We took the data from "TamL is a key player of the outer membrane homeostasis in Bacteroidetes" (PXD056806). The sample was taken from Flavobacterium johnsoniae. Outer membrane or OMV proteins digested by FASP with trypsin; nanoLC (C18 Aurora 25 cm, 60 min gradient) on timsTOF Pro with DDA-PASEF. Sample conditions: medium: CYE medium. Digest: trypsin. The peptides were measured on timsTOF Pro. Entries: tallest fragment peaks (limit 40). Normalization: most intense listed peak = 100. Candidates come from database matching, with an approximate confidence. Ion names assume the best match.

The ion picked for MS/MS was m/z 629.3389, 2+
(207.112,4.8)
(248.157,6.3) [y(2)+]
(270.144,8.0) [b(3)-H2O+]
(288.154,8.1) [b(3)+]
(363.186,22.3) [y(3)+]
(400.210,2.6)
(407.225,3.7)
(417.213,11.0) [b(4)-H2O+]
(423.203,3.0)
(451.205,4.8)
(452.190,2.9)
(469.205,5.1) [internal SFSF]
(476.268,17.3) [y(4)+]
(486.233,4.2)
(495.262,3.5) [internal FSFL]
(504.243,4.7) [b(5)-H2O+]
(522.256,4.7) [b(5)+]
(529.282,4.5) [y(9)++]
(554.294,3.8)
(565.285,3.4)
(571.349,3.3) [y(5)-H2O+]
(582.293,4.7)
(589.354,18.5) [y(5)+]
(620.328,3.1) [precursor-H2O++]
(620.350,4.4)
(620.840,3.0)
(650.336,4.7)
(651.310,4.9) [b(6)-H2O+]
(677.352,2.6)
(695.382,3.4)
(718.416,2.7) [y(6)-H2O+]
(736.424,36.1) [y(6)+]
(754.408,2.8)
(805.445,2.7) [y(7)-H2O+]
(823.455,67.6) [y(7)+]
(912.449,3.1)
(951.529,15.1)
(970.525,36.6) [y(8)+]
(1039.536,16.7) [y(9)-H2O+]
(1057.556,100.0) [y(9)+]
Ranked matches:
1. SLSFSFLIDTK (99%)
Mods: none
Elemental formula: C59H92N12O18
Theoretical neutral mass: 1256.6653 Da
Precursor error: -1.6 ppm
Matched intensity: 83%
Backbone bonds with an ion: 8 of 10
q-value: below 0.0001
Protein match: SusC-like TonB-dependent receptor (Fjoh_0403, A5FMY7)
Position in protein: 911-921
Organism: Flavobacterium johnsoniae
Precursor neutral mass: 1256.663 Da